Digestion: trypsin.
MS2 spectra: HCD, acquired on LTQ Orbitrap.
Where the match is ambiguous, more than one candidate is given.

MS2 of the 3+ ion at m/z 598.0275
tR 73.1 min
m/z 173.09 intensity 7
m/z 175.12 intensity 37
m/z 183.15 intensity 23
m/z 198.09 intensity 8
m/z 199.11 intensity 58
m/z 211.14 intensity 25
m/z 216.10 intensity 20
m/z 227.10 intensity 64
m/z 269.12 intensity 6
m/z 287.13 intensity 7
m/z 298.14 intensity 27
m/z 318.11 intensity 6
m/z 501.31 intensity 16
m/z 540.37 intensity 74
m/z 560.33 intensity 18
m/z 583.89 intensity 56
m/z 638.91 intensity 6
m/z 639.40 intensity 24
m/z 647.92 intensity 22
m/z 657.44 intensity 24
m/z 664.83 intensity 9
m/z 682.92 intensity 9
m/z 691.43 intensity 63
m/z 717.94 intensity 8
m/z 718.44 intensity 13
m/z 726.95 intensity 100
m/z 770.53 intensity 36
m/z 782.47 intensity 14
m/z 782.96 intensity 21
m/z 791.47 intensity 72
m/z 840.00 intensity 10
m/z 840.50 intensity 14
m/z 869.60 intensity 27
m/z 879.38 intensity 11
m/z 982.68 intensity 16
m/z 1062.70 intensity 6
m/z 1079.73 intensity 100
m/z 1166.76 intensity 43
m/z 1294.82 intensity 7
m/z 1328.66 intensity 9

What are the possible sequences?
LPEASQSPLVLK[+28.0313]QVVR, 90%

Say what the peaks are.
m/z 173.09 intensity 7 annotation ?
m/z 175.12 intensity 37 annotation y1
m/z 183.15 intensity 23 annotation a2
m/z 198.09 intensity 8 annotation internal SQ-H2O
m/z 199.11 intensity 58 annotation internal PE-CO
m/z 211.14 intensity 25 annotation b2
m/z 216.10 intensity 20 annotation internal SQ
m/z 227.10 intensity 64 annotation internal PE
m/z 269.12 intensity 6 annotation internal ASQ-H2O
m/z 287.13 intensity 7 annotation internal ASQ
m/z 298.14 intensity 27 annotation internal PEA
m/z 318.11 intensity 6 annotation ?
m/z 501.31 intensity 16 annotation y4
m/z 540.37 intensity 74 annotation y9++
m/z 560.33 intensity 18 annotation y15+++
m/z 583.89 intensity 56 annotation y10++
m/z 638.91 intensity 6 annotation y11-H2O++
m/z 639.40 intensity 24 annotation y11-NH3++
m/z 647.92 intensity 22 annotation y11++
m/z 657.44 intensity 24 annotation y5
m/z 664.83 intensity 9 annotation ?
m/z 682.92 intensity 9 annotation y12-NH3++
m/z 691.43 intensity 63 annotation y12++
m/z 717.94 intensity 8 annotation y13-H2O++
m/z 718.44 intensity 13 annotation y13-NH3++
m/z 726.95 intensity 100 annotation y13++
m/z 770.53 intensity 36 annotation y6
m/z 782.47 intensity 14 annotation y14-H2O++
m/z 782.96 intensity 21 annotation y14-NH3++
m/z 791.47 intensity 72 annotation y14++
m/z 840.00 intensity 10 annotation y15++
m/z 840.50 intensity 14 annotation y15++ M+1
m/z 869.60 intensity 27 annotation y7
m/z 879.38 intensity 11 annotation ?
m/z 982.68 intensity 16 annotation y8
m/z 1062.70 intensity 6 annotation y9-NH3
m/z 1079.73 intensity 100 annotation y9
m/z 1166.76 intensity 43 annotation y10
m/z 1294.82 intensity 7 annotation y11
m/z 1328.66 intensity 9 annotation ?